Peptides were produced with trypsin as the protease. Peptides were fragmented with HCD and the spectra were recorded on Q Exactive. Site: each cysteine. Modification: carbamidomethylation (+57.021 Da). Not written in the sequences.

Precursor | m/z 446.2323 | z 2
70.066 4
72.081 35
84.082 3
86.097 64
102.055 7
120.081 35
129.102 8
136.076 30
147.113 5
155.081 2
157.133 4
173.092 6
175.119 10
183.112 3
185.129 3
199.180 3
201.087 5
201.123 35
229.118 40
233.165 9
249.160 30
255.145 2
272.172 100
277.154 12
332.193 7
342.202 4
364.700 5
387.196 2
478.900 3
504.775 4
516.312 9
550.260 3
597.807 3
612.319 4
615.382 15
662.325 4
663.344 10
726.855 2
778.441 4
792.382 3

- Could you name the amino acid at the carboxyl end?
  Arginine [R].

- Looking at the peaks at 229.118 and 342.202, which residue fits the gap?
  The gap comes to 113.084. The residue that fits is leucine or isoleucine (L/I), residue mass 113.084.

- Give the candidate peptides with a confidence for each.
  - VELYDPR (confidence 99%)

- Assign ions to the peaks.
  - immonium P, 70.066
- immonium V, 72.081
- immonium L/I, 86.097
- immonium E, 102.055
- immonium Y, 136.076
- y1, 175.119
- a2, 201.123
- b2, 229.118
- int(LY-28), 249.160
- y2-17, 255.145
- y2, 272.172
- int(LY), 277.154
- b3, 342.202
- y3, 387.196
- y4, 550.260
- y5, 663.344
- y6, 792.382

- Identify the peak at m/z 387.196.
  m/z 387.196 is due to y3, that is, the last 3 residues (DPR), charge 1+.

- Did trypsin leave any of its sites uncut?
  There are none.

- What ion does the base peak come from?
  m/z 272.172, ion y2, the last 2 residues (PR), charge 1+.

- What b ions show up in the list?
  b2 and b3.